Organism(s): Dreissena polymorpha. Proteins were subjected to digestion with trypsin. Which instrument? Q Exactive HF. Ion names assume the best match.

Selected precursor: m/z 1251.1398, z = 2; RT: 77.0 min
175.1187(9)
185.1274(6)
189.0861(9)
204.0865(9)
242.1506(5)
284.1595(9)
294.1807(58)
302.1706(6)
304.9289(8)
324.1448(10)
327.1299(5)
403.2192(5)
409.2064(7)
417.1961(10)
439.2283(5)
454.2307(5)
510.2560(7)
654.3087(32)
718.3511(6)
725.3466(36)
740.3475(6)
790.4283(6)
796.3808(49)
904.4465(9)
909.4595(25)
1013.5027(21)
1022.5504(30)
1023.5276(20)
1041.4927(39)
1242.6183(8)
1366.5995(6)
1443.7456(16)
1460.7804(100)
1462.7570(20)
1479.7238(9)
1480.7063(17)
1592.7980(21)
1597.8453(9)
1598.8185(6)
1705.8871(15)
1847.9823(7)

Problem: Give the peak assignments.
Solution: 294.1807 -> y2+ +FK | 409.2064 -> y3+ +D | 510.2560 -> y4+ +T | 654.3087 -> y6+ +GS | 725.3466 -> y7+ +A | 796.3808 -> y8+ +A | 909.4595 -> y9+ +I | 1022.5504 -> y10+ +L | 1460.7804 -> y14+ | 1597.8453 -> y15+ +H | 189.0861 -> b2+ +ST | 302.1706 -> b3+ +I | 403.2192 -> b4+ +T | 718.3511 -> b7+ +SLD | 904.4465 -> b8+ +W | 1041.4927 -> b9+ +H | 1479.7238 -> b13+ | 1592.7980 -> b14+ +L | 1705.8871 -> b15+ +I | 1847.9823 -> b17+ +AA | 1443.7456 -> y14-NH3+ | 790.4283 -> y15-H2O++ | 284.1595 -> b3-H2O+ | 1013.5027 -> a9+ | 1242.6183 -> prec-NH3++ | 185.1274 -> IA internal | 324.1448 -> WH internal | 417.1961 -> TSLD internal | 439.2283 -> PNNI internal

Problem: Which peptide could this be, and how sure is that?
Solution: STITSLDWHPNNILIAAGSTDFK
Chance of being right: 0.99
Competing matches: none

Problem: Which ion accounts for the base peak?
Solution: m/z 1460.7804 represents y14+, namely the last 14 residues (PNNILIAAGSTDFK), charge 1+.

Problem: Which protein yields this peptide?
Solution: Actin-related protein 2/3 complex subunit (DPMN_024500, A0A9D4RBN6), residues 144 to 166.

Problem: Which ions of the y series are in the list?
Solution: y2, y3, y4, y6, y7, y8, y9, y10, y14 and y15.

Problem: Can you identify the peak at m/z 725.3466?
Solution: m/z 725.3466 is assigned as y7+, that is, the last 7 residues (AGSTDFK), charge 1+.